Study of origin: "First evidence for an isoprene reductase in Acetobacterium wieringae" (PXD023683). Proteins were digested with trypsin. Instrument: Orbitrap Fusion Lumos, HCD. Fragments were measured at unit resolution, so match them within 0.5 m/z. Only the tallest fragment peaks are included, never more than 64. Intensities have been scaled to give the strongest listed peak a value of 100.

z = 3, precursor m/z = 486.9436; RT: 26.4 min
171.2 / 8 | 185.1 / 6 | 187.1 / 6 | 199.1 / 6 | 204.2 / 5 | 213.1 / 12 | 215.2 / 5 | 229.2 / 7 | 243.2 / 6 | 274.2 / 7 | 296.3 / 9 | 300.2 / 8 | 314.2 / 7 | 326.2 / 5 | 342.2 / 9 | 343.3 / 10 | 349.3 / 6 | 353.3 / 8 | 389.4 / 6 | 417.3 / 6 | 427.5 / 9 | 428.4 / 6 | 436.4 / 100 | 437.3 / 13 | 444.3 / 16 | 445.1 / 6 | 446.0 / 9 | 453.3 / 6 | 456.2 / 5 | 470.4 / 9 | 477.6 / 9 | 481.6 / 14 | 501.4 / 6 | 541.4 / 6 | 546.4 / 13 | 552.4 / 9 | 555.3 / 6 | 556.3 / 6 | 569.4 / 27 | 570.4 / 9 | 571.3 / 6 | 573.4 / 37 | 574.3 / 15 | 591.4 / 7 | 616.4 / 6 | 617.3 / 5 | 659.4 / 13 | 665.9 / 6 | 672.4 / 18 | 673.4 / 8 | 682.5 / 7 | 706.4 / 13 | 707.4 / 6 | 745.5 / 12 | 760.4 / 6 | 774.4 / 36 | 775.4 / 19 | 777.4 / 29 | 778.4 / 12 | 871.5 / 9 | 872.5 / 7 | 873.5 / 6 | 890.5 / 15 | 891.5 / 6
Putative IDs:
- KVELVIADNKSDK, probability 0.99
Backbone bonds with an ion: 8 of 12; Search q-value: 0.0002; Stretches of unproven order: E3-L4, N9-K10, S11-K13
Assignments:
171.2 / 8 "?" | 185.1 / 6 "?" | 187.1 / 6 "?" | 199.1 / 6 "?" | 204.2 / 5 "?" | 213.1 / 12 "?" | 215.2 / 5 "?" | 229.2 / 7 "?" | 243.2 / 6 "?" | 274.2 / 7 "?" | 296.3 / 9 "y5^2" | 300.2 / 8 "?" | 314.2 / 7 "?" | 326.2 / 5 "?" | 342.2 / 9 "?" | 343.3 / 10 "?" | 349.3 / 6 "y3" | 353.3 / 8 "?" | 389.4 / 6 "y7^2" | 417.3 / 6 "?" | 427.5 / 9 "?" | 428.4 / 6 "?" | 436.4 / 100 "?" | 437.3 / 13 "?" | 444.3 / 16 "?" | 445.1 / 6 "?" | 446.0 / 9 "y8^2" | 453.3 / 6 "b4-NH3" | 456.2 / 5 "?" | 470.4 / 9 "b4" | 477.6 / 9 "?" | 481.6 / 14 "?" | 501.4 / 6 "?" | 541.4 / 6 "a5" | 546.4 / 13 "?" | 552.4 / 9 "?" | 555.3 / 6 "?" | 556.3 / 6 "?" | 569.4 / 27 "b5" | 570.4 / 9 "b5 M+1" | 571.3 / 6 "?" | 573.4 / 37 "y5-H2O" | 574.3 / 15 "?" | 591.4 / 7 "y5" | 616.4 / 6 "y11^2" | 617.3 / 5 "?" | 659.4 / 13 "?" | 665.9 / 6 "y12^2" | 672.4 / 18 "?" | 673.4 / 8 "?" | 682.5 / 7 "b6" | 706.4 / 13 "y6" | 707.4 / 6 "y6 M+1" | 745.5 / 12 "?" | 760.4 / 6 "y7-NH3" | 774.4 / 36 "?" | 775.4 / 19 "?" | 777.4 / 29 "y7" | 778.4 / 12 "y7 M+1" | 871.5 / 9 "?" | 872.5 / 7 "?" | 873.5 / 6 "?" | 890.5 / 15 "y8" | 891.5 / 6 "y8 M+1"